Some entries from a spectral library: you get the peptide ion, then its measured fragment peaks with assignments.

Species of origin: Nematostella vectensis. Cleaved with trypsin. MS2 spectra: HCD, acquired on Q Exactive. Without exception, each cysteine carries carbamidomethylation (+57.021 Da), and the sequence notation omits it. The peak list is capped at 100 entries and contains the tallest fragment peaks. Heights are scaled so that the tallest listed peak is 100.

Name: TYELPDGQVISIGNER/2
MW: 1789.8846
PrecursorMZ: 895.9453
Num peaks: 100
129.10 15
133.04 4
133.06 4
136.08 17 immonium Y
142.74 4
147.11 3
157.13 9
159.09 10
173.09 4
173.13 11 internal-IS-CO
175.12 20 y1
185.13 14
191.08 3
197.13 7
201.09 3
201.12 9 internal-IS
204.09 3
213.09 7 internal-PD
215.14 12 internal-EL-CO
225.12 3 internal-EL-H2O
228.13 3 internal-QV
232.14 13
235.11 3
237.10 3
237.12 73 a2
242.15 3
243.13 3 internal-EL
244.09 4 internal-NE
245.08 11
246.15 3
254.15 7
258.11 4
265.12 65 b2
268.17 29
277.15 3
278.11 7
286.18 16
293.11 6 internal-YE
339.24 9
367.23 13
376.15 3 b3-H2O
391.20 10
394.16 62 b3
398.17 10 internal-PDGQ
418.24 3
426.23 3
468.21 3
468.28 4
470.22 3
475.23 17 y4
488.23 4
497.23 9 internal-PDGQV
505.27 27
507.25 3 b4
513.24 3
561.27 3
588.31 3 y5
604.34 16
634.32 3 y12-NH3²⁺
641.34 20
642.83 19 y12²⁺
644.31 4
675.34 31 y6
687.81 3
699.37 7 y13²⁺
717.43 18
744.84 3
754.43 4
788.42 22 y7
794.90 3
815.34 3
830.51 3
845.36 4
852.43 25
853.43 12
875.40 8
878.41 16
887.50 12 y8
887.92 3
990.54 16
1015.54 3 y9
1021.47 3
1071.48 3
1072.57 21 y10
1076.46 7
1119.59 12
1120.57 4
1170.56 3 y11-NH3
1187.58 11
1234.61 28
1266.64 4 y12-H2O
1268.63 3
1275.56 6
1284.65 100 y12
1284.97 3
1293.60 3
1305.64 27
1397.74 9 y13
1406.69 37
1526.76 7 y14
Est. probability: 90%

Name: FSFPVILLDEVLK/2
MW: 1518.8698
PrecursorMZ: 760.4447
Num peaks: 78
110.07 2
113.46 1
120.07 1
120.08 100 immonium F
129.10 12 y1-H2O
130.07 2
130.09 3 y1-NH3
136.08 8
147.11 8 y1
159.09 7
166.09 1
169.13 24 internal-PV-CO
173.09 5
173.13 1
175.12 2
185.16 3 internal-VI-CO
197.13 25 internal-PV
199.18 2 internal-IL-CO
201.09 2
201.12 2 internal-LD-CO
207.11 9 a2
211.14 1
213.16 3 internal-VI
217.10 9 b2-H2O
217.13 3 internal-FP-CO
227.18 1 internal-IL
229.12 1 internal-LD
230.08 1
235.11 11 b2
240.10 2
242.15 2
243.13 2
244.09 2
245.13 7 internal-FP
253.52 2
256.15 1
260.20 5 y2
284.14 2
310.21 12 internal-PVI
314.15 2
344.20 3 internal-FPV
359.26 2 y3
364.16 8 b3-H2O
398.24 2
413.22 2
423.30 6 internal-PVIL
443.39 1
457.23 2 internal-LDEV
472.21 2
488.31 5 y4
511.32 2
527.29 2
541.94 1
569.86 9 y10²⁺
570.37 12
603.33 4 y5
603.80 6
643.39 6 y11²⁺
684.40 1
698.22 1
716.42 13 y6
717.41 3
780.45 7
810.34 2
829.50 18 y7
861.48 1
879.51 2
928.24 2
935.51 2
942.42 1
942.59 22 y8
943.58 11
1010.56 3
1041.65 10 y9
1060.49 2
1138.70 24 y10
1206.59 2
1554.16 2
Est. probability: 99%